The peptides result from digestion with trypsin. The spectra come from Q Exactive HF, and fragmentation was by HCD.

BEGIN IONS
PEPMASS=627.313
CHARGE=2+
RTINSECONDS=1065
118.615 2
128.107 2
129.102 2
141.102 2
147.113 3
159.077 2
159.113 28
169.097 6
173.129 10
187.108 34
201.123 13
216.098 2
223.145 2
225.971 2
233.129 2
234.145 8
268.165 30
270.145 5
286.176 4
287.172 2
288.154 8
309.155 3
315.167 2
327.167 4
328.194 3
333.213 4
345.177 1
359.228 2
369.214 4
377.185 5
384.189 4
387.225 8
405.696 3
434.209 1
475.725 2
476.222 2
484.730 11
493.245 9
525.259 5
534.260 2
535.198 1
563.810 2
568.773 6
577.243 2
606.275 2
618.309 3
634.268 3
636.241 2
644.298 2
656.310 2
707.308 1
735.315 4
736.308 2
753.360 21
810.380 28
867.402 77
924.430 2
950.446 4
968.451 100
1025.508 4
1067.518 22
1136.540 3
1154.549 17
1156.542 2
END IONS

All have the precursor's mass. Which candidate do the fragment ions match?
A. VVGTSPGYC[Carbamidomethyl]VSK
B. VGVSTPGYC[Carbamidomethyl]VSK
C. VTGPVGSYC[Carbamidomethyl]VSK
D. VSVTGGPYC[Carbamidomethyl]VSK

VSVTGGPYC[Carbamidomethyl]VSK, listed as D.

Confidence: high
Explained peaks:
129.102	y(1)-H2O
147.113	y(1)
159.077	TG internal
159.113	a(2)
169.097	b(2)-H2O
173.129	VT-CO internal
187.108	b(2)
201.123	VT internal
216.098	TGG internal
234.145	y(2)
268.165	b(3)-H2O
270.145	SVT-H2O internal
286.176	b(3)
288.154	SVT internal
315.167	VTGG internal
333.213	y(3)
345.177	SVTG internal
359.228	a(4)
369.214	b(4)-H2O
377.185	y(6)^2+
387.225	b(4)
405.696	y(7)^2+
434.209	y(8)^2+
475.725	y(9)-H2O^2+
476.222	y(4)-NH3
484.730	y(9)^2+
493.245	y(4)
525.259	y(10)-H2O^2+
534.260	y(10)^2+
568.773	y(11)-H2O^2+
618.309	precursor-H2O^2+
656.310	y(5)
753.360	y(6)
810.380	y(7)
867.402	y(8)
950.446	y(9)-H2O
968.451	y(9)
1067.518	y(10)
1136.540	y(11)-H2O
1154.549	y(11)